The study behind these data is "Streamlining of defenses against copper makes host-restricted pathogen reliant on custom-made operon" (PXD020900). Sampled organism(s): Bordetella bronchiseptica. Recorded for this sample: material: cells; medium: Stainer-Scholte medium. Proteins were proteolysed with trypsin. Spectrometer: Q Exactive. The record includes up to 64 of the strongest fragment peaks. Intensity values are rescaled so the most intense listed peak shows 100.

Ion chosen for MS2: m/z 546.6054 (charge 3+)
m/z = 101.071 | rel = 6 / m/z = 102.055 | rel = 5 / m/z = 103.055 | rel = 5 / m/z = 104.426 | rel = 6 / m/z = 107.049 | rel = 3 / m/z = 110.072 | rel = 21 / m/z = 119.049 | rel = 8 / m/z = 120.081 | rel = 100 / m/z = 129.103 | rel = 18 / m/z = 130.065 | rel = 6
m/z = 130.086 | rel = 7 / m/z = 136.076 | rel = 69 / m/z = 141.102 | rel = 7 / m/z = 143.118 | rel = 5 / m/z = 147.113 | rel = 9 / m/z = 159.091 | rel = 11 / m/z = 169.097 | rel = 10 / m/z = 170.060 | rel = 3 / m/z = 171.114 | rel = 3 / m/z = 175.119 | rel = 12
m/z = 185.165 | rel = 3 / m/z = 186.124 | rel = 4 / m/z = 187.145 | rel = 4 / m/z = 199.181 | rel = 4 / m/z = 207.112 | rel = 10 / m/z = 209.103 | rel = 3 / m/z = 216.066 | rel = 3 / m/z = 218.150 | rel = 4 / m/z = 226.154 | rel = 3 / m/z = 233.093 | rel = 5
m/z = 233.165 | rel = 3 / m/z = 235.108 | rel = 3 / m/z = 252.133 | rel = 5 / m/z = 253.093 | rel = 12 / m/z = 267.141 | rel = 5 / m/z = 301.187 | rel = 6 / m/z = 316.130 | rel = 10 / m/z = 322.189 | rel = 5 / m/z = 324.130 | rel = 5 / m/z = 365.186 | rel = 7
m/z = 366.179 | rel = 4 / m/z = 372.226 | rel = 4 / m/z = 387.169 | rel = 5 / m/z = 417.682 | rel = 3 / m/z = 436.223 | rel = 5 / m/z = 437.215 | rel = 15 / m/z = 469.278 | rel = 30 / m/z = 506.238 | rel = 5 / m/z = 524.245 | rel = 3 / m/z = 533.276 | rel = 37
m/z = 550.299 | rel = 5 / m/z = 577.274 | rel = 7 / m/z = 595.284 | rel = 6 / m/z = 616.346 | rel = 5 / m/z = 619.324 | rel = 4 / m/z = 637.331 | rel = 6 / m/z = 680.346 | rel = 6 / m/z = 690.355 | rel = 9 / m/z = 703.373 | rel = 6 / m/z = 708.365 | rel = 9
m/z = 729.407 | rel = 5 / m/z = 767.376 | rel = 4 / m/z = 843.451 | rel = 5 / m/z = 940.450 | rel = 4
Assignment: IAHDISAYSFPAM(ox)AK
Chance of being right: 99%
PTMs: oxidation on M13
Chemical formula: C74H112N18O22S
Mass error: +1.5 ppm
Intensity explained: 77%
Backbone bonds with an ion: 12 of 14
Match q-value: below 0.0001
Protein: Enoyl-[acyl-carrier-protein] reductase [NADH] (fabI, A0ABR4RI26)
Observed mass: 1636.794 Da
Fragment ions:
110.072: imm(H)
120.081: imm(F)
129.103: y_1-H2O
130.086: y_1-NH3
136.076: imm(Y)
141.102: internal PA-CO
147.113: y_1
169.097: internal PA
207.112: internal AY-CO
209.103: internal AH
218.150: y_2
235.108: internal AY
253.093: internal HD
267.141: y_5++
301.187: y_3-CH4SO
316.130: internal PAM(ox)
322.189: b_3
324.130: internal AHD
365.186: y_3
366.179: internal HDI
372.226: y_4-CH4SO
387.169: internal PAM(ox)A
436.223: y_4
437.215: b_4
469.278: y_5-CH4SO
533.276: y_5
550.299: b_5
616.346: y_6-CH4SO
619.324: b_6-H2O
637.331: b_6
680.346: y_6
690.355: b_7-H2O
703.373: y_7-CH4SO
708.365: b_7
767.376: y_7
940.450: b_9-H2O